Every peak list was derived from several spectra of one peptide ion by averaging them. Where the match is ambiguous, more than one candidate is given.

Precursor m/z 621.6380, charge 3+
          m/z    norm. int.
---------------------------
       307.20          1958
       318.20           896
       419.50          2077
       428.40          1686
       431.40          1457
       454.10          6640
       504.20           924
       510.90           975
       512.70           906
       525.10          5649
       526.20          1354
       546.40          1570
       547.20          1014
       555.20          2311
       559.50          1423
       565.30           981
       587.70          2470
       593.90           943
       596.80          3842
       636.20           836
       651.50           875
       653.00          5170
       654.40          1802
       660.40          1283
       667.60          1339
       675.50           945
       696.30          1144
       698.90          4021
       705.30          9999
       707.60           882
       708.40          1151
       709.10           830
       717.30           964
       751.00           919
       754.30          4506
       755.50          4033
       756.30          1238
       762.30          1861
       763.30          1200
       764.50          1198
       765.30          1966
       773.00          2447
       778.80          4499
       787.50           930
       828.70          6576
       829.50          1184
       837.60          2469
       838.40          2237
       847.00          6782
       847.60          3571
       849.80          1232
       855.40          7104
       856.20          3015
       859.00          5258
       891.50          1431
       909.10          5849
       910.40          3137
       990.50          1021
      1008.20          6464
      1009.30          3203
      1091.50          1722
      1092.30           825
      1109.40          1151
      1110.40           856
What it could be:
1. VAFIDTDFVTTQAFC[Carbamidomethyl]K	99%
Mods: carbamidomethylation on C15
Chemical formula: C85H127N19O26S
Calculated monoisotopic mass: 1861.8920 Da
Explained intensity: 51%
Backbone bonds with an ion: 10 of 15
Taxon: Escherichia coli
Interpreted peaks:
307.20 y2
318.20 b3
454.10 y3
525.10 y4
526.20 y4 13C
555.20 b10²⁺
596.80 b11-H2O²⁺
636.20 y5-NH3
653.00 y5
705.30 b13²⁺
754.30 y6
762.30 b7
763.30 b7 13C
778.80 b14²⁺
847.00 y14²⁺
855.40 y7
859.00 b15²⁺
1008.20 b9
1009.30 b9 13C
1109.40 b10
1110.40 b10 13C

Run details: Organism: Escherichia coli. Fragmentation | CID. Fragments were measured at unit resolution, so match them within 0.5 m/z.